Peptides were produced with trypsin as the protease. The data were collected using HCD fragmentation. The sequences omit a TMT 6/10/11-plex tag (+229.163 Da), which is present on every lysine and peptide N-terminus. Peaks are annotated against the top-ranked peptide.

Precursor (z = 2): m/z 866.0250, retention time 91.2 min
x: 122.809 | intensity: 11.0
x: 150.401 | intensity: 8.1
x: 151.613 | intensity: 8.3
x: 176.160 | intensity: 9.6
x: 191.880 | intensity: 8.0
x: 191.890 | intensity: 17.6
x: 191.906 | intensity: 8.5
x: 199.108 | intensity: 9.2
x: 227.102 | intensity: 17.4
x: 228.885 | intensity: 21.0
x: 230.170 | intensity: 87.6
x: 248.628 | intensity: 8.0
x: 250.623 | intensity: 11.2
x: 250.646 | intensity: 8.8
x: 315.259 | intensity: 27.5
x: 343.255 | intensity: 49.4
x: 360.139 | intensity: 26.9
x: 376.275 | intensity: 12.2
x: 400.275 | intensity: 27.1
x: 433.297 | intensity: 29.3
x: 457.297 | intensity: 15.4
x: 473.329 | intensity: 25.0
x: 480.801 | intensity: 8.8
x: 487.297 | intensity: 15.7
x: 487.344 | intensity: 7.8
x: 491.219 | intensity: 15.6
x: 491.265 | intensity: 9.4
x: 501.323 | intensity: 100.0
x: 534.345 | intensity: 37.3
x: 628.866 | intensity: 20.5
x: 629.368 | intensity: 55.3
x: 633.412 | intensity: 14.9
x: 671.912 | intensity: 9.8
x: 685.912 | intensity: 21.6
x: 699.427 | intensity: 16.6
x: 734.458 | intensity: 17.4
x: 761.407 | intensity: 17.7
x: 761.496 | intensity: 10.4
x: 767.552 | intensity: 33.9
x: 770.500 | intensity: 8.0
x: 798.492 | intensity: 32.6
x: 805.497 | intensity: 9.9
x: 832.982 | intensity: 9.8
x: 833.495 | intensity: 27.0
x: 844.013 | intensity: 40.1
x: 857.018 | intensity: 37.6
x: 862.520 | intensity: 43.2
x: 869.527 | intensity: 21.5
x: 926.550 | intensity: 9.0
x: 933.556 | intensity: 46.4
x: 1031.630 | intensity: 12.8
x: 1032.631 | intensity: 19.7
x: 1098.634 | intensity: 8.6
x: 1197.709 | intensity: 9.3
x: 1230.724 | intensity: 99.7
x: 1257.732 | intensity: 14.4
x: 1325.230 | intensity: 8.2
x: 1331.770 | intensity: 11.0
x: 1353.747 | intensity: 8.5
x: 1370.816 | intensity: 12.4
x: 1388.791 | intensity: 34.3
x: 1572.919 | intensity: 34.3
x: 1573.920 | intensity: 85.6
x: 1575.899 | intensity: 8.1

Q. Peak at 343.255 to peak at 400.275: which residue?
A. The match is glycine (G): gap 57.020, residue mass 57.021.

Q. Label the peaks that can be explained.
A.
376.275  y(1)+
433.297  y(2)+
534.345  y(3)+
633.412  y(4)+
734.458  y(5)+
805.497  y(6)+
862.520  y(7)+
933.556  y(8)+
1032.631  y(9)+
1230.724  y(11)+
1331.770  y(12)+
1388.791  y(13)+
343.255  b(1)+
400.275  b(2)+
501.323  b(3)+
699.427  b(5)+
798.492  b(6)+
869.527  b(7)+
926.550  b(8)+
1098.634  b(10)+
1197.709  b(11)+
315.259  a(1)+
473.329  a(3)+
770.500  a(6)+
857.018  parent-H2O++
199.108  int TP
230.170  whole tag

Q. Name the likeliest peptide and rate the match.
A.
1. IGTPTVAGATVTGK - 99%

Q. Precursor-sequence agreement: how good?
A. The m/z calculates to 866.0245, so the error is +0.6 ppm.

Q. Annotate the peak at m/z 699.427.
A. The peak at m/z 699.427 belongs to b(5)+, i.e. the first 5 residues (IGTPT), charge 1+.

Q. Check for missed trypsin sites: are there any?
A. No, none.

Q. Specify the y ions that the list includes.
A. y1, y2, y3, y4, y5, y6, y7, y8, y9, y11, y12 and y13.